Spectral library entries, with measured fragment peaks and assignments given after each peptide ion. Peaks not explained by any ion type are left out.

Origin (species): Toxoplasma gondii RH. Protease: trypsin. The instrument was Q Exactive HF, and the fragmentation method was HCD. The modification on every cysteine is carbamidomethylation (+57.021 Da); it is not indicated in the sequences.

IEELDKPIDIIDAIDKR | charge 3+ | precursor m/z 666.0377
175.119(290) <y1>
201.123(73) <int(LD-CO)>
215.139(695) <a2>
225.124(88) <b2-H2O>
229.118(103) <int(LD)>
231.097(49) <int(EE-CO)>
241.082(38) <int(EE-H2O)>
243.134(469) <b2>
244.130(219) <int(DK)>
259.092(105) <int(EE)>
301.684(44) <y5 2+>
303.214(999) <y2>
326.171(158) <int(PID)>
372.177(182) <b3>
415.740(57) <y7 2+>
418.244(112) <y3>
439.255(68) <int(PIDI)>
454.266(64) <int(LDKP)>
485.253(42) <b4>
531.330(79) <y4>
600.290(49) <b5>
602.363(349) <y5>
634.867(119) <y11 2+>
698.909(85) <y12 2+>
717.390(672) <y6>
728.383(39) <b6>
756.428(46) <y13 2+>
813.458(45) <y7-NH3>
830.477(314) <y7>
868.988(41) <y15-NH3 2+>
877.484(55) <y15 2+>
942.013(37) <y16 2+>
943.563(141) <y8>
1053.546(239) <b9>
1058.590(133) <y9>
1166.637(76) <b10>
1171.655(53) <y10>
1268.722(455) <y11>
Reliability: secure, 99%